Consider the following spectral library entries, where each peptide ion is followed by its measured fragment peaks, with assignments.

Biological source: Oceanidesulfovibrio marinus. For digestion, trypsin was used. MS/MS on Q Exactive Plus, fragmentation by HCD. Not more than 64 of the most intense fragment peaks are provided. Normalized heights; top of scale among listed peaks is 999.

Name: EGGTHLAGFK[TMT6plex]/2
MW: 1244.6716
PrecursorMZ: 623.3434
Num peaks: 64
110.072 287 immonium H
133.043 71
157.097 23
175.119 67
178.053 52
204.079 25
220.874 67
222.087 23
223.155 63 int HL-CO
226.118 27
230.170 175 whole tag
232.075 48
239.114 34 int TH
248.181 80
251.150 141 int HL
279.109 20
296.135 26 int GTH
297.155 62
317.127 61
322.187 24 int HLA
345.158 31
352.197 26 int THL
353.156 30 int GGTH
376.275 269 y1
388.164 49
402.181 23
418.184 26
420.162 37
436.193 154
438.172 23
446.178 44
451.276 205 y6^2
454.204 143 a5
464.188 310 b5-H2O
466.240 26
473.253 25
482.199 280 b5
523.344 119 y2
544.365 98
549.278 63
558.822 63 y9^2
567.288 196 a6
577.272 135 b6-H2O
579.362 26
580.365 650 y3
590.875 33
592.324 29
595.283 248 b6
601.385 104
605.330 40
614.338 441 precursor-H2O^2
616.688 35
638.325 30 a7
648.309 95 b7-H2O
650.401 35
651.402 999 y4
666.320 119 b7
688.419 63
723.341 22 b8
745.440 200
763.484 22
764.487 413 y5
858.522 41
901.544 39 y6
Match confidence: 0.99